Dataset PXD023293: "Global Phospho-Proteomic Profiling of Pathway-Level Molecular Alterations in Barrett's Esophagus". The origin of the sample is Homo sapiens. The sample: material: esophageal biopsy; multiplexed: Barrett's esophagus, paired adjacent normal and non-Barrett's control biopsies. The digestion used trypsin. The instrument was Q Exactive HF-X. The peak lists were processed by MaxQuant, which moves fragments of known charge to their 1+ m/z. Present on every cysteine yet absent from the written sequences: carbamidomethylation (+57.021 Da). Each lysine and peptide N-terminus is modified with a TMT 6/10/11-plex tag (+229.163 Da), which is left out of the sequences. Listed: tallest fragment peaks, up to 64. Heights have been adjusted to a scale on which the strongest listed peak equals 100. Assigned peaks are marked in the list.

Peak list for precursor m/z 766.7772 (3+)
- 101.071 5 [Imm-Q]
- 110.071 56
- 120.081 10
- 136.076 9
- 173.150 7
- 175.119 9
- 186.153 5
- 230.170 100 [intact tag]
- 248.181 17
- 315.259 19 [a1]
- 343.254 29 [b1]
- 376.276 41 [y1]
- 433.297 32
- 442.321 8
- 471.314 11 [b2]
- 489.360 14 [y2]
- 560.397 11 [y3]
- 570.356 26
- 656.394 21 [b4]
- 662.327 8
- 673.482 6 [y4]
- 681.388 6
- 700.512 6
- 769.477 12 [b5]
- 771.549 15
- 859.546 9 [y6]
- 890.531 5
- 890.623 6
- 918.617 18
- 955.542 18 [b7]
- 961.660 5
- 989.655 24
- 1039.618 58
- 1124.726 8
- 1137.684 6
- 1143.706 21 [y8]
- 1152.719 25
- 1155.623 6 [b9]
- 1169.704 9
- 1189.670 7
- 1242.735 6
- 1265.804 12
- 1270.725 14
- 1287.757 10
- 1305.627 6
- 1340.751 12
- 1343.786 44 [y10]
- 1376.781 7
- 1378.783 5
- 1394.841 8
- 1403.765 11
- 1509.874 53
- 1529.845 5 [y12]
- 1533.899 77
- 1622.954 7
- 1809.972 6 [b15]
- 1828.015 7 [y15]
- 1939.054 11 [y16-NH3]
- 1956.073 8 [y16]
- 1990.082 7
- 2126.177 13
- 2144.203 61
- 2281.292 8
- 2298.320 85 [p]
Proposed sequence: LQNAIADAEQRGELALK - 0.99
Modified residues: only the fixed ones
Molecular formula: C94[13C]8H174N26[15N]2O31
Matched intensity: 41%
Cleavages seen: 11 of 16
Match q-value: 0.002
Termini: one end was not made by the enzyme
Order taken from the database: N3-A4, A6-D7, A8-E9, Q10-R11, G12-E13